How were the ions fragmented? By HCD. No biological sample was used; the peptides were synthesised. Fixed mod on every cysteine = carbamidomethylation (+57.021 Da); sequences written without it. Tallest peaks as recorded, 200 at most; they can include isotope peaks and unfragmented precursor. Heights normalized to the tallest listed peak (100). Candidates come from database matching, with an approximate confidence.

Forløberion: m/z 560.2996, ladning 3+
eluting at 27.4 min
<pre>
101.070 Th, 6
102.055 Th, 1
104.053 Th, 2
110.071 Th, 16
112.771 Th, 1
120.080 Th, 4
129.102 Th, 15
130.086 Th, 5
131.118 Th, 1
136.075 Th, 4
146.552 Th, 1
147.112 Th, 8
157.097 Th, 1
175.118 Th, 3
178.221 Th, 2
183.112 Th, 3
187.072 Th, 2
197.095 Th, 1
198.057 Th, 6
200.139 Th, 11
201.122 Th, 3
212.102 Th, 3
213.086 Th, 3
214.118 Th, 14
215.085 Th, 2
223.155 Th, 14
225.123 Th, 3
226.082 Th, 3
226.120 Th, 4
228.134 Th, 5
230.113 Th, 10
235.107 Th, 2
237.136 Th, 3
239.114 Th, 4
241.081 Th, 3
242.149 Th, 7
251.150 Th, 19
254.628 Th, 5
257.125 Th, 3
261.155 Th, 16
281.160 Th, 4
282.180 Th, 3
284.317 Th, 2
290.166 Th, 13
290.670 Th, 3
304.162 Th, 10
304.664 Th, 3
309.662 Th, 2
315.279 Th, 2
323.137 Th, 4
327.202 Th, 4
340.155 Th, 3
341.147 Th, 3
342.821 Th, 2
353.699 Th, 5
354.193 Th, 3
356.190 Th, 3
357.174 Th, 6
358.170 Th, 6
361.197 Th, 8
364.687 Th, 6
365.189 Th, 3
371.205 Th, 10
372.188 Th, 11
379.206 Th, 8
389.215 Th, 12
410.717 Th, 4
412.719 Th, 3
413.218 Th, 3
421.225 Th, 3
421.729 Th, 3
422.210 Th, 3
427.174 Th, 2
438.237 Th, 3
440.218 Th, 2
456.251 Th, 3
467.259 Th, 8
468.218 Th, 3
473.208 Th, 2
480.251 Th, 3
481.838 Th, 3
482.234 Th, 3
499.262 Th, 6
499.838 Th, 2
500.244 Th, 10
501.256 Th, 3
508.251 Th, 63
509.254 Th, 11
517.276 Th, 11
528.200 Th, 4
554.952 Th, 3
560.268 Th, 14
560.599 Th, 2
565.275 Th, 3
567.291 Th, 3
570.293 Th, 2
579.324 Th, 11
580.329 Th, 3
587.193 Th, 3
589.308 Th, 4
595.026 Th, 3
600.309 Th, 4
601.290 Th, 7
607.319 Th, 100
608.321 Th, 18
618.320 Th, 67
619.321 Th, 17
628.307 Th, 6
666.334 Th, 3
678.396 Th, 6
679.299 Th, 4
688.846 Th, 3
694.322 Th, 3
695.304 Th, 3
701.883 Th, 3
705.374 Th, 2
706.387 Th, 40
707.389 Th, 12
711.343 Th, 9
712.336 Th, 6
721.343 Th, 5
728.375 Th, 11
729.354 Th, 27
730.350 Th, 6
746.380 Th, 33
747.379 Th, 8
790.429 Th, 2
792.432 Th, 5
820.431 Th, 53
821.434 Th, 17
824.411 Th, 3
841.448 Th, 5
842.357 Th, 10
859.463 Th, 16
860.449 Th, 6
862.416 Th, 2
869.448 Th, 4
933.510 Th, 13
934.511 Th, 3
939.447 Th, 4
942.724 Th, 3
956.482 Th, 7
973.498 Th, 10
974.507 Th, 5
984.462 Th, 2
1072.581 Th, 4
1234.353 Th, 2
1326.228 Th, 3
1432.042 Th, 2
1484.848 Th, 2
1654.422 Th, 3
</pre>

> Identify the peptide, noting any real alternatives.
HIQEVVNLQTQQNK
Confidence in the match: 0.99

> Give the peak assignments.
* 607.319 = b5
* 618.320 = y5
* 508.251 = b4
* 820.431 = b7
* 706.387 = b6
* 746.380 = y6
* 729.354 = y6-NH3
* 251.150 = b2
* 608.321 = b5 isotope
* 619.321 = y5 isotope
* 821.434 = b7 isotope
* 110.071 = imm. H
* 261.155 = y2
* 859.463 = y7
* 129.102 = y1-H2O
* 223.155 = a2
* 214.118 = VN internal
* 933.510 = b8
* 389.215 = y3
* 707.389 = b6 isotope
* 728.375 = y6-H2O
* 372.188 = y3-NH3
* 200.139 = NL-CO internal
* 579.324 = a5
* 517.276 = y4
* 509.254 = b4 isotope
* 230.113 = QT internal
* 500.244 = y4-NH3
* 973.498 = y8
* 371.205 = y3-H2O
* 304.162 = b5 2+
* 361.197 = b3-H2O
* 747.379 = y6 isotope
* 147.112 = y1
* 379.206 = b3
* 467.259 = b8 2+
* 601.290 = y5-NH3
* 242.149 = IQ internal
* 956.482 = y8-NH3
* 101.070 = imm. Q
* 358.170 = QTQ internal
* 678.396 = a6
* 499.262 = y4-H2O
* 357.174 = QEV internal
* 364.687 = y6-H2O 2+
* 792.432 = a7
* 130.086 = y1-NH3
* 974.507 = y8 isotope
* 353.699 = b6 2+
* 228.134 = NL internal
* 841.448 = y7-H2O
* 254.628 = b4 2+
* 327.202 = VNL internal
* 589.308 = b5-H2O
* 600.309 = y5-H2O
* 1072.581 = y9
* 410.717 = b7 2+
* 934.511 = b8 isotope
* 304.664 = b5 2+ isotope
* 356.190 = NLQ internal
* 257.125 = QQ internal
* 580.329 = a5 isotope
* 365.189 = y6-H2O 2+ isotope
* 421.225 = y7-H2O 2+
* 212.102 = QT-H2O internal
* 309.662 = y5 2+
* 102.055 = imm. E

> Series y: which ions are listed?
y1, y2, y3, y4, y5, y6, y7, y8 and y9.

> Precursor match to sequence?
-1.7 ppm, based on a calculated m/z of 560.3006.